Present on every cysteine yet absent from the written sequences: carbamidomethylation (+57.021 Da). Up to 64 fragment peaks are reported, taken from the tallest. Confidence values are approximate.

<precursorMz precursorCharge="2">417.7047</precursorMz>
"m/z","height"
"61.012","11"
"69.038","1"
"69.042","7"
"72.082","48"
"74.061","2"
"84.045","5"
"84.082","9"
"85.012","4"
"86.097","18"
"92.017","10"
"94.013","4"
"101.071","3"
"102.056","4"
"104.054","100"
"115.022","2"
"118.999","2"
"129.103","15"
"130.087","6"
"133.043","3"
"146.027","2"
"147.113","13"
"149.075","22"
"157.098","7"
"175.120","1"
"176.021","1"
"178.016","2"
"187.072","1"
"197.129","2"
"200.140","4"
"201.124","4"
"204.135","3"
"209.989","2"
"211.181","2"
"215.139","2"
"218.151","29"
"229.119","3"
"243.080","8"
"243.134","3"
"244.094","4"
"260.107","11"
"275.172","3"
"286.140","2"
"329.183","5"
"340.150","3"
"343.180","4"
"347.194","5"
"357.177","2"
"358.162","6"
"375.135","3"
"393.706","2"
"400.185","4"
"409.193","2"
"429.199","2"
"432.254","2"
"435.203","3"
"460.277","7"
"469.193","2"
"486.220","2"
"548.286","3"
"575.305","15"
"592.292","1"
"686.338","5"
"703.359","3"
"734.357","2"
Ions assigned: 147.113 [y1] | 218.151 [y2] | 347.194 [y3] | 460.277 [y4] | 244.094 [b2] | 375.135 [b3] | 129.103 [y1-H2O] | 130.087 [y1-NH3] | 200.140 [y2-H2O] | 201.124 [y2-NH3] | 329.183 [y3-H2O] | 101.071 [a1] | 409.193 [parent-NH3²⁺] | 215.139 [int LE-CO] | 243.134 [int LE] | 84.045 [imm(E-H2O)] | 84.082 [imm(K-NH3)] | 86.097 [imm(L/I)] | 102.056 [imm(E)] | 104.054 [imm(M)]
Ranking:
  QDMLEAK, 60%
  QDMLAEK, 15%
  something else, 25%
The order of two neighbouring residues is in doubt.

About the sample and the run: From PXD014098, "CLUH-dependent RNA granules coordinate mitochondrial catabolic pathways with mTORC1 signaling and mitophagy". The material is from Mus musculus. Sample conditions: material: primary hepatocytes; genotype: liver-specific Cluh knockout. The enzyme used for digestion was trypsin. Peptides were fragmented with HCD and the spectra were recorded on Q Exactive.